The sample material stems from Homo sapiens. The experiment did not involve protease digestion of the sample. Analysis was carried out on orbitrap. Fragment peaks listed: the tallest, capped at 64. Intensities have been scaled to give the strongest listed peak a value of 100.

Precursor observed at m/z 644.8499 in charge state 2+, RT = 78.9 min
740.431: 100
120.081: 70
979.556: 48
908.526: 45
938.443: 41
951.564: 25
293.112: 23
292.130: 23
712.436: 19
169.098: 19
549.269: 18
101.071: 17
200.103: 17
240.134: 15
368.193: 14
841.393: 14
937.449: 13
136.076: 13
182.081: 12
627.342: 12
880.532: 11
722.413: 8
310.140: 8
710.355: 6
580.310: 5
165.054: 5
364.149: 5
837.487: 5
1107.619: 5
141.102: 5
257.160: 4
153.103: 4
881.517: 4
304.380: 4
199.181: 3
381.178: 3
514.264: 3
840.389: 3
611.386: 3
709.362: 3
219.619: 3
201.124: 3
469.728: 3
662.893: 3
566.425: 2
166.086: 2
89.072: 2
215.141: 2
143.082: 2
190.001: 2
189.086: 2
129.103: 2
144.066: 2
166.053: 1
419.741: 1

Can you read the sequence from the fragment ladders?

For the precursor at m/z 644.8499 in charge state 2+, the neutral mass is 1287.685 Da.

y ladder from the C-terminus, baseline water + proton = 19.018:
y1 182.081: +163.063 = Y
y2 310.140: +128.059 = Q
y3 381.178: +71.038 = A
y5 549.269: +168.091 = possibly A + P (order not shown)
MH+ exceeds the last y ion by 739.42, corresponding to residues not identified by this step

Here is the b series, read from the N-terminus and starting from a proton (1.007):
b ion 514.264: +513.257 = residues not identified by this step
b ion 627.342: +113.078 = L/I
b ion 740.431: +113.089 = L/I
b ion 837.487: +97.056 = P
b ion 908.526: +71.039 = A
b ion 979.556: +71.030 = A
b ion 1107.619: +128.063 = Q
MH+ minus water minus the last b ion: 163.06 = Y

Partial sequence: [gap 513.257]LLPAAQY. Any L could be I.

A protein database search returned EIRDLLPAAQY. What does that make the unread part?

513.257: EIRD, 513.255 by calculation
Peptide mass: 1287.682 Da (calculated).

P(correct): 99%
Ion assignments:
mz,ion
182.081,y1+
310.140,y2+
381.178,y3+
549.269,y5+
514.264,b4+
627.342,b5+
740.431,b6+
837.487,b7+
908.526,b8+
979.556,b9+
1107.619,b10+
292.130,y2-H2O+
293.112,y2-NH3+
364.149,y3-NH3+
722.413,b6-H2O+
215.141,a2+
712.436,a6+
880.532,a8+
951.564,a9+
141.102,int. PA-CO
143.082,int. AA
169.098,int. PA
200.103,int. AQ
240.134,int. PAA
368.193,int. PAAQ
101.071,immonium Q
136.076,immonium Y